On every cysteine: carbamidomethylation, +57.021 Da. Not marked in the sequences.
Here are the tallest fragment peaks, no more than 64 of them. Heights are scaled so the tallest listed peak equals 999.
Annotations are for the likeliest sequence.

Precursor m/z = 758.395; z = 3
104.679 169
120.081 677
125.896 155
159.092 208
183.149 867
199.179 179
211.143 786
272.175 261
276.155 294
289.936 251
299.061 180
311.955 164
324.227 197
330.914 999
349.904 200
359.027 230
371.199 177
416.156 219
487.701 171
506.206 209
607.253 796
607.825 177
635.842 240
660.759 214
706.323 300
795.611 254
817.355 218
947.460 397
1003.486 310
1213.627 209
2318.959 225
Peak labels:
- 276.155: y2
- 506.206: y4
- 607.253: y5
- 706.323: y6
- 947.460: y8
- 635.842: y11 2+
- 1003.486: b8
- 1213.627: b10
- 817.355: y7-NH3
- 272.175: a2
- 183.149: int. PL-CO
- 211.143: int. PL
- 324.227: int. PLI
- 120.081: immonium F
- 159.092: immonium W
Rank 1: WLQDVFDVPLIIQVTDDEK
Confidence: fairly high
Bonds covered: 7 of 18; From protein: Tryptophan--tRNA ligase, cytoplasmic (bma-wars-1, A0A0K0JR57); Protein positions: 159-177; Protein's organism: Brugia malayi; Order taken from the database: W1-V8, P9-L10, I12-Q13, E18-K19

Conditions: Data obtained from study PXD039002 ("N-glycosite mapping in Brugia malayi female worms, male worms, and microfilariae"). Sample: Brugia malayi. The enzyme used for digestion was trypsin. Setup: Q Exactive, HCD.